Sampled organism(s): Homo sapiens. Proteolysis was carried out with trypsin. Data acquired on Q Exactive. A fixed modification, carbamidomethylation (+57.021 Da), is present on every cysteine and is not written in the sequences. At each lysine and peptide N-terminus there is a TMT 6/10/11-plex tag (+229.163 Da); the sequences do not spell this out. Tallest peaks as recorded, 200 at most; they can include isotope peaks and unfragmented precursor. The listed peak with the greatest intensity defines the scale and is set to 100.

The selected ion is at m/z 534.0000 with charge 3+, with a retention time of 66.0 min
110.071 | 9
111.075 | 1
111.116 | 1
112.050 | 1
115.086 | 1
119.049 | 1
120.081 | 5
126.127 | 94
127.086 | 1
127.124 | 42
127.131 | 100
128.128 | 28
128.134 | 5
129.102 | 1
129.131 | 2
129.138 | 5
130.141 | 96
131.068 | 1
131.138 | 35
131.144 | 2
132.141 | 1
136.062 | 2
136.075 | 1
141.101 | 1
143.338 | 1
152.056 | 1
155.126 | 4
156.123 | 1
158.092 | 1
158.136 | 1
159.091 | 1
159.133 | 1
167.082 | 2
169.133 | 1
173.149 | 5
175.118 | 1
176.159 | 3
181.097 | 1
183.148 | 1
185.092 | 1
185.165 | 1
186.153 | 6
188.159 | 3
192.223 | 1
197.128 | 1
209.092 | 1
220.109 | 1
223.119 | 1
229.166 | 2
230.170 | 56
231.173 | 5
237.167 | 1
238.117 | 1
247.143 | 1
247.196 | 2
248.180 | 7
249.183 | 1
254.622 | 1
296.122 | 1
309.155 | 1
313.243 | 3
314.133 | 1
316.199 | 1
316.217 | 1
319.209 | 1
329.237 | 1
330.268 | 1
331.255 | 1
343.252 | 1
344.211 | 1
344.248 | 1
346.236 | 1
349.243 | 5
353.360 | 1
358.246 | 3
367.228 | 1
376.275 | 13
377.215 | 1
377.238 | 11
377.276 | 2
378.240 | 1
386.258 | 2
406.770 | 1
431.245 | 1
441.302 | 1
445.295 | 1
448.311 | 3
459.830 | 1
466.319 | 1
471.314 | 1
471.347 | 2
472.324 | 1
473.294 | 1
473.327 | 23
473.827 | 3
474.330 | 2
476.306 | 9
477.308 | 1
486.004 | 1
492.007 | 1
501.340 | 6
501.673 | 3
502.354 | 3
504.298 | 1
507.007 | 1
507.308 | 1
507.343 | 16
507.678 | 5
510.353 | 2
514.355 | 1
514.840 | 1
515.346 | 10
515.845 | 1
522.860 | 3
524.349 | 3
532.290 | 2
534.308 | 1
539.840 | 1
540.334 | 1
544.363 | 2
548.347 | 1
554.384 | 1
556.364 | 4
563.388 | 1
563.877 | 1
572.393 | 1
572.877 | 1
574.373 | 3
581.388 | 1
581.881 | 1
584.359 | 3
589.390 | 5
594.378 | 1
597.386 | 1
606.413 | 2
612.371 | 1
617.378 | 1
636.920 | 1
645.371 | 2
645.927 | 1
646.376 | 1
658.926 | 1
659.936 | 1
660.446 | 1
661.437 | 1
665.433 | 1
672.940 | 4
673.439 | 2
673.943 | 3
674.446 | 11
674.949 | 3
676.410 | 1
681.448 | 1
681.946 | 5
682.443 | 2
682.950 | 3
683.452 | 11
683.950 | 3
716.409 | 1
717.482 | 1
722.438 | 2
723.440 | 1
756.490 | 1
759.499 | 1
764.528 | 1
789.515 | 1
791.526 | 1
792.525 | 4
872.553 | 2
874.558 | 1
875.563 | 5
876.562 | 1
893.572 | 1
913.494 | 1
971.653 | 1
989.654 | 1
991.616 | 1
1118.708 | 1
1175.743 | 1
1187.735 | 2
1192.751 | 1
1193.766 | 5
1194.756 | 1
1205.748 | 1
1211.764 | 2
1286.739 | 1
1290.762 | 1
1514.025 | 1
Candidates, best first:
1. FVLKT(+79.97)PK: high
Modifications: phosphorylation on T5; Chemical formula: C65[13C]12H130N12[15N]3O18P; Precursor error: +0.8 ppm; Matched intensity: 68%; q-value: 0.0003; From protein: Histidine--tRNA ligase, cytoplasmic (HARS1, P12081); Residues: 54-60; Precursor neutral mass: 1598.978 Da; Order not fixed by the main ion series: K4-T5
Identified fragments: {"127.131": "reporter", "130.141": "reporter", "126.127": "reporter", "230.170": "whole tag", "127.124": "reporter", "131.138": "reporter", "128.128": "reporter", "473.327": "y2", "376.275": "y1", "377.238": "b1", "515.346": "b5-H3PO4++", "476.306": "b2", "501.340": "p-H3PO4+++", "349.243": "a1", "120.081": "immonium F", "589.390": "b3", "128.134": "reporter", "129.138": "reporter", "231.173": "whole tag isotope", "556.364": "y3-H3PO4", "448.311": "a2", "501.673": "p-H3PO4+++ isotope", "131.144": "reporter", "474.330": "y2 isotope", "377.276": "y1 isotope", "129.131": "reporter", "132.141": "reporter isotope", "378.240": "b1 isotope", "563.388": "y6-H3PO4++", "1205.748": "y6-H2O", "477.308": "b2 isotope", "515.845": "b5-H3PO4++ isotope", "563.877": "b6-H3PO4++", "237.167": "y2++"}